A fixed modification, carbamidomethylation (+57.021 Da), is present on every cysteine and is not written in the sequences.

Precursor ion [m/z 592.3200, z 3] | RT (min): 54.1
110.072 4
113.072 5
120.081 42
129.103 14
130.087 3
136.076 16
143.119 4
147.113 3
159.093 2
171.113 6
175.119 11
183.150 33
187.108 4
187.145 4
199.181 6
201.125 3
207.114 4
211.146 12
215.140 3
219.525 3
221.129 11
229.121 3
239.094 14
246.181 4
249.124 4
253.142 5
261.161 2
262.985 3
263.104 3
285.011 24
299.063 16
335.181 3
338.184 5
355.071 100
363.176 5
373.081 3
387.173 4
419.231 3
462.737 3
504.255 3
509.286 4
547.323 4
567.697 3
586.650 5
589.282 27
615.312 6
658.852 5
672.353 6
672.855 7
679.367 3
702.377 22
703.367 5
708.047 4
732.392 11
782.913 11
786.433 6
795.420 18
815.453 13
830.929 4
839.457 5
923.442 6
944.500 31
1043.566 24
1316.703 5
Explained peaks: 175.119 y1 +R, 338.184 y2 +Y, 589.282 y4 +NH, 702.377 y5 +I, 815.453 y6 +L, 944.500 y7 +E, 1043.566 y8 +V, 1316.703 y11 +SSV, 658.852 y11++, 782.913 y13++ +TF, 839.457 y14++ +L, 211.146 b2 +PL, 732.392 b7, 830.929 y14-NH3++, 615.312 b6-H2O, 183.150 a2, 586.650 parent-NH3+++, 187.108 SV internal, 187.145 LT-CO internal, 201.125 VE-CO internal, 215.140 LT internal, 221.129 TF-CO internal, 229.121 VE internal, 249.124 TF internal, 110.072 Imm-H, 120.081 Imm-F, 136.076 Imm-Y
Potential peptides:
  PLTFSSVVELINHYR, almost certain
Mods: none | Monoisotopic mass: 1773.9414 Da | Precursor error: -1.8 ppm | Bond coverage: 10 of 14 | Source protein: Phosphatidylinositol 3-kinase regulatory subunit alpha (PIK3R1, P27986) | Location: 395-409 | Observed mass: 1773.938 Da

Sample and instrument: Source organism: Homo sapiens. Fragmentation by HCD.